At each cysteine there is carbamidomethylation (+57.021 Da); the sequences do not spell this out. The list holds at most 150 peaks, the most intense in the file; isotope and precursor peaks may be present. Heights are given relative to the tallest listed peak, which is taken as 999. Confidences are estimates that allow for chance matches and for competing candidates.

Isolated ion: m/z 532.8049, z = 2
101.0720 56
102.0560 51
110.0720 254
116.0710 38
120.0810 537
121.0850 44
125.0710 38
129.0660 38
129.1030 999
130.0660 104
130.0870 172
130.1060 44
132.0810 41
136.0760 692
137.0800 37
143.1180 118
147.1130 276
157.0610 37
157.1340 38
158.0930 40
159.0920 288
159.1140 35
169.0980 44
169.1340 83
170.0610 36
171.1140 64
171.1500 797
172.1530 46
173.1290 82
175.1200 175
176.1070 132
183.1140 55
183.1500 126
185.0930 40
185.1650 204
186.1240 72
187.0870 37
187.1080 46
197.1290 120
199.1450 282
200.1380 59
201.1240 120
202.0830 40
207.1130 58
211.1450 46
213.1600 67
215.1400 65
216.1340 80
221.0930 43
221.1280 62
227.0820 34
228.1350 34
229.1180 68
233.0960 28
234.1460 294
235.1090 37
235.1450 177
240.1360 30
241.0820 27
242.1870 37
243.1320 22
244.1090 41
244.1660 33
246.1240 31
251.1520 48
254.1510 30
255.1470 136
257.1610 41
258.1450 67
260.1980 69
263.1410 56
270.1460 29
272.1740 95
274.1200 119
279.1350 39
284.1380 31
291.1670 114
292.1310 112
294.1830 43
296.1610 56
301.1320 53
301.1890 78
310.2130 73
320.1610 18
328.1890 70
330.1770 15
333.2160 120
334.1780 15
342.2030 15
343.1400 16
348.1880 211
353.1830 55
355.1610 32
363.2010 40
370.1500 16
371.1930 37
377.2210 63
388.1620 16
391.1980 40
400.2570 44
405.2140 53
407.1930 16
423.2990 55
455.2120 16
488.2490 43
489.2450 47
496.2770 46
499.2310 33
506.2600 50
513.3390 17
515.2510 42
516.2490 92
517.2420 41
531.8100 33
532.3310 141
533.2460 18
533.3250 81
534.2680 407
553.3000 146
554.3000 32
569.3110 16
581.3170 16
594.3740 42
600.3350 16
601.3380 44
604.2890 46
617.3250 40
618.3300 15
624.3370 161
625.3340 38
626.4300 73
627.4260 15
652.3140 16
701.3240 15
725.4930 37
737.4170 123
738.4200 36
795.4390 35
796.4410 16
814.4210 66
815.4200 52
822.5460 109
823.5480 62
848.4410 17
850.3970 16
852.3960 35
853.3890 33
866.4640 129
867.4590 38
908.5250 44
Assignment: VVELAGYVSK
Assignment confidence: 99%
Theoretical neutral mass: 1063.5914 Da
Precursor error: +3.6 ppm
Share of listed intensity explained: 38%
Cleavages seen: 8 of 9
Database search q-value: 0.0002
Fragment assignments: 129.1030 y(1)-18; 171.1500 a(2); 136.0760 imm. Y; 234.1460 y(2); 199.1450 b(2); 147.1130 y(1); 130.0870 y(1)-17; 624.3370 y(6); 553.3000 y(5); 866.4640 y(8); 737.4170 y(7); 333.2160 y(3); 292.1310 internal AGY; 216.1340 y(2)-18; 328.1890 b(3); 405.2140 internal LAGY; 102.0560 imm. E; 496.2770 y(4); 172.1530 a(2) iso1; 130.1060 y(1)-18 iso1; 391.1980 internal AGYV; 371.1930 internal ELAG; 137.0800 imm. Y iso1; 738.4200 y(7) iso1; 554.3000 y(5) iso1; 320.1610 internal GYV; 407.1930 internal GYVS; 342.2030 internal VEL

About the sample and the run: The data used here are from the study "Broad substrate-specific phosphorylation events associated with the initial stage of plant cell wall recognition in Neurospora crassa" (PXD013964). Sample: Neurospora crassa. Sample conditions: strain: FGSC 2489; genotype: wild type; medium: Vogel's salts, pre-grown on 2% sucrose; treatment: cellobiose; dose: 0.5%; time: 2 minute. Peptides were produced with trypsin as the protease. Instrument | Q Exactive.